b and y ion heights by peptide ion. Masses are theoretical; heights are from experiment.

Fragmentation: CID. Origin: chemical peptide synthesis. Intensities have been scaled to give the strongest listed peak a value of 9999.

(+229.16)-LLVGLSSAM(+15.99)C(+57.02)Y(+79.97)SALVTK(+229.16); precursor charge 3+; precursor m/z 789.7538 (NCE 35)
343.254;2962 <b1>
376.276;6172 <y1>
456.338;4813 <b2>
477.323;9999 <y2>
545.791;370 <y7++>
555.407;1234 <b3>
576.392;5554 <y3>
612.428;247 <b4>
625.806;494 <y8++>
689.476;4074 <y4>
699.324;988 <y9++>
725.512;2223 <b5>
734.843;741 <y10++>
760.513;2345 <y5>
778.359;4074 <y11++>
812.544;741 <b6>
821.875;1111 <y12++>
847.545;864 <y6>
878.417;494 <y13++>
899.576;370 <b7>
906.927;247 <y14++>
956.462;370 <y15++>
970.613;988 <b8>
1013.004;247 <y16++>
1090.575;370 <y7>
1117.649;1234 <b9>
1277.679;123 <b10>

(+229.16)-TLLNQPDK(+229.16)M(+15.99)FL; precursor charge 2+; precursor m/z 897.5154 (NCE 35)
331.218;1200 <b1>
426.206;200 <y3>
444.302;2199 <b2>
557.386;3501 <b3>
562.305;100 <y7++>
619.326;200 <y8++>
671.429;3401 <b4>
675.868;200 <y9++>
684.916;3601 <b8++>
732.410;200 <y10++>
758.434;3200 <b9++>
783.464;6401 <y4>
799.488;9198 <b5>
831.968;5800 <b10++>
995.543;5800 <y6>
1011.567;9999 <b7>
1123.602;900 <y7>
1237.645;2700 <y8>
1350.729;1300 <y9>
1368.825;200 <b8>
1463.813;700 <y10>

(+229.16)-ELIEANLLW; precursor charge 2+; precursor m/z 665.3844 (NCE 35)
205.097;1667 <y1>
318.181;4165 <y2>
585.381;2500 <b3>
616.345;1667 <y5>
714.424;833 <b4>
745.388;833 <y6>
785.461;833 <b5>
899.504;5000 <b6>
1012.588;9999 <b7>
1125.672;6668 <b8>

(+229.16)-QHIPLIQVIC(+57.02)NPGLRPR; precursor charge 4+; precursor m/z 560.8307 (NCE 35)
248.147;300 <b2++>
304.690;800 <b3++>
323.840;100 <y8+++>
353.216;200 <b4++>
358.229;100 <b1>
409.758;700 <b5++>
466.300;700 <b6++>
474.938;300 <y12+++>
485.256;400 <y8++>
495.288;1800 <b2>
512.633;200 <y13+++>
530.329;1000 <b7++>
541.357;200 <y4>
541.798;1500 <y9++>
544.984;9999 <y14+++>
579.863;300 <b8++>
582.678;600 <y15+++>
591.332;1200 <y10++>
608.372;2800 <b3>
628.365;100 <y16+++>
636.406;100 <b9++>
655.362;2300 <y11++>
689.401;200 <b16+++>
695.431;300 <y6>
711.904;1600 <y12++>
768.446;300 <y13++>
816.972;5698 <y14++>
818.509;1899 <b5>

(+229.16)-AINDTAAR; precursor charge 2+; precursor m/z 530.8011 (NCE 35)
175.119;1100 <y1>
246.156;200 <y2>
301.207;1200 <b1>
317.193;200 <y3>
414.291;800 <b2>
418.241;9999 <y4>
643.361;9599 <b4>
647.311;600 <y6>
744.409;700 <b5>
760.395;800 <y7>
815.446;1400 <b6>
886.483;1600 <b7>

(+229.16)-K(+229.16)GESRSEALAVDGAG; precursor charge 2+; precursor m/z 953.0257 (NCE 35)
587.428;200 <b1>
616.854;500 <b7++>
644.450;200 <b2>
652.372;300 <b8++>
708.914;600 <b9++>
744.433;1300 <b10++>
773.492;800 <b3>
793.967;700 <b11++>
802.394;200 <y9>
851.480;9999 <b12++>
860.524;100 <b4>
879.991;500 <b13++>
889.426;300 <y10>
915.510;600 <b14++>
1132.559;400 <y12>
1318.623;100 <y14>

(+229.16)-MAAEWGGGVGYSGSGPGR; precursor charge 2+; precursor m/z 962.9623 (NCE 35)
329.193;300 <y3>
361.211;2700 <b1>
386.215;500 <y4>
432.248;3501 <b2>
473.247;700 <y5>
503.285;3899 <b3>
530.268;800 <y6>
617.300;1800 <y7>
632.328;9999 <b4>
647.302;100 <y14++>
747.342;100 <y16++>
780.363;1100 <y8>
818.407;3899 <b5>
837.385;4799 <y9>
875.428;2900 <b6>
932.450;2500 <b7>
936.453;900 <y10>
989.471;2600 <b8>
993.475;1400 <y11>
1050.496;2900 <y12>
1088.540;3401 <b9>
1107.518;9501 <y13>
1145.561;1800 <b10>
1293.597;9799 <y14>
1308.624;1700 <b11>
1395.656;700 <b12>
1422.640;3000 <y15>
1452.678;700 <b13>
1493.677;3100 <y16>
1539.710;800 <b14>
1564.714;3798 <y17>
1596.731;800 <b15>
1750.806;600 <b17>

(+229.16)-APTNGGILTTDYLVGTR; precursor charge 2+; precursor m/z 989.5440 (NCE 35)
301.207;1515 <b1>
333.188;303 <y3>
432.257;606 <y4>
499.308;303 <b3>
513.267;606 <y9++>
545.341;606 <y5>
569.809;606 <y10++>
613.351;909 <b4>
626.351;606 <y11++>
654.862;303 <y12++>
670.372;606 <b5>
683.372;303 <y13++>
708.404;9999 <y6>
727.394;1515 <b6>
790.918;303 <y15++>
823.431;1212 <y7>
839.444;1817 <y16++>
840.478;3029 <b7>
924.479;7270 <y8>
953.562;2424 <b8>
1025.526;2424 <y9>
1054.609;1212 <b9>
1138.610;3635 <y10>
1155.657;606 <b10>
1251.694;606 <y11>
1270.684;6059 <b11>
1308.716;909 <y12>
1365.737;1515 <y13>
1433.747;606 <b12>
1479.780;606 <y14>
1546.831;606 <b13>
1580.828;303 <y15>
1645.900;606 <b14>
1677.881;5151 <y16>
1803.969;909 <b16>

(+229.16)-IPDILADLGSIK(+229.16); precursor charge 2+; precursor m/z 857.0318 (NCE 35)
343.254;3200 <b1>
376.276;1200 <y1>
489.360;500 <y2>
555.334;3999 <b3>
576.392;700 <y3>
633.413;1899 <y4>
668.418;900 <b4>
685.908;300 <y11++>
746.497;4899 <y5>
781.502;1200 <b5>
861.524;600 <y6>
932.561;1700 <y7>
967.566;3798 <b7>
1045.646;1500 <y8>
1080.650;600 <b8>
1137.672;300 <b9>
1158.729;4299 <y9>
1224.704;300 <b10>
1273.756;200 <y10>
1337.788;300 <b11>
1370.809;9999 <y11>

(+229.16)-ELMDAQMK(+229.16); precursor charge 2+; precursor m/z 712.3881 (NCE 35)
353.710;1000 <y4++>
359.213;6498 <b1>
376.276;6298 <y1>
472.297;6098 <b2>
507.316;4499 <y2>
533.285;200 <y7++>
603.337;5800 <b3>
635.375;3899 <y3>
706.412;9901 <y4>
718.364;9999 <b4>
789.401;3401 <b5>
821.439;5000 <y5>
917.460;3300 <b6>
952.479;4599 <y6>
1048.500;2900 <b7>
1065.563;3999 <y7>

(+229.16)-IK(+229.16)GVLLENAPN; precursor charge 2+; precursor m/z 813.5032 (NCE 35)
230.114;300 <y2>
301.151;100 <y3>
343.254;400 <b1>
415.194;100 <y4>
485.347;400 <b5++>
541.889;500 <b6++>
606.410;1300 <b7++>
642.380;200 <y10++>
657.320;300 <y6>
663.431;4399 <b8++>
698.950;9999 <b9++>
700.512;1000 <b2>
747.476;2099 <b10++>
757.534;500 <b3>
770.404;800 <y7>
856.602;500 <b4>
869.473;200 <y8>
926.494;400 <y9>
969.686;500 <b5>
1082.770;600 <b6>
1211.813;500 <b7>
1283.752;200 <y10>
1325.856;400 <b8>
1396.893;1700 <b9>